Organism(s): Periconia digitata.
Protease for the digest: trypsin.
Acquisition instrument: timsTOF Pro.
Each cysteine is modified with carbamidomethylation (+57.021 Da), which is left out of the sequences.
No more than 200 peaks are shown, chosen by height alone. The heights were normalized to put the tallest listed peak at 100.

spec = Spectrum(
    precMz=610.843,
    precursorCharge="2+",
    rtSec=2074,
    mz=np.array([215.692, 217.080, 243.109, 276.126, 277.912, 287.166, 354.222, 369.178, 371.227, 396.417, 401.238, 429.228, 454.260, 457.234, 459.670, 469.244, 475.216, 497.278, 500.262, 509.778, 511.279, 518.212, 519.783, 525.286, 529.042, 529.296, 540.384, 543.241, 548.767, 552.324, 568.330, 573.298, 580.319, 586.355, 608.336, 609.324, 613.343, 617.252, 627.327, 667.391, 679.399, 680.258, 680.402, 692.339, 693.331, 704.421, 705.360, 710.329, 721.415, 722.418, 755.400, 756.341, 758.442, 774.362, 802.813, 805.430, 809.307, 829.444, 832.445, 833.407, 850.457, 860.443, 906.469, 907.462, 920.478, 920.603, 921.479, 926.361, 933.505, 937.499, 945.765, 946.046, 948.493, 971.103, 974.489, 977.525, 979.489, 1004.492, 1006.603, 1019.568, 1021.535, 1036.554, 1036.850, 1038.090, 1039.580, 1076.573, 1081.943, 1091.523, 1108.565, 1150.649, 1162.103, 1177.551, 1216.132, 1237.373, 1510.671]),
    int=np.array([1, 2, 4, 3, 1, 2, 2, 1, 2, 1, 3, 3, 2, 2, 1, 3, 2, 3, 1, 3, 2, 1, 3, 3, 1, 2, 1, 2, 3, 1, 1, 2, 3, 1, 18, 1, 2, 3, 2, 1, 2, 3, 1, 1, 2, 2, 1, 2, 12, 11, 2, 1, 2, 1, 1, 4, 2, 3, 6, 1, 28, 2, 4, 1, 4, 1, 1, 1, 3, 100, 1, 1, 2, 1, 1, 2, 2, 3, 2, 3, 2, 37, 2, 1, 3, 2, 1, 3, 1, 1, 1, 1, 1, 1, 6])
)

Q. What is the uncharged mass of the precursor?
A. 1219.671 Da, which is the difference m/z − 1.00728 multiplied by 2.

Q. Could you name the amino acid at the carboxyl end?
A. The residue is lysine (K).

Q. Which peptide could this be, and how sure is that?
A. {"ALVSEIVNTFK": "very strong, 99%"}

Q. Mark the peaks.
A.
  608.336 y5
  721.415 y6
  850.457 y7
  937.499 y8
  469.244 y8++
  1036.554 y9
  371.227 b4
  500.262 b5
  613.343 b6
  832.445 y7-H2O
  920.478 y8-NH3
  509.778 y9-H2O++
  217.080 internal SE
  429.228 internal LVSE
  722.418 y6 M+1
  921.479 y8-NH3 M+1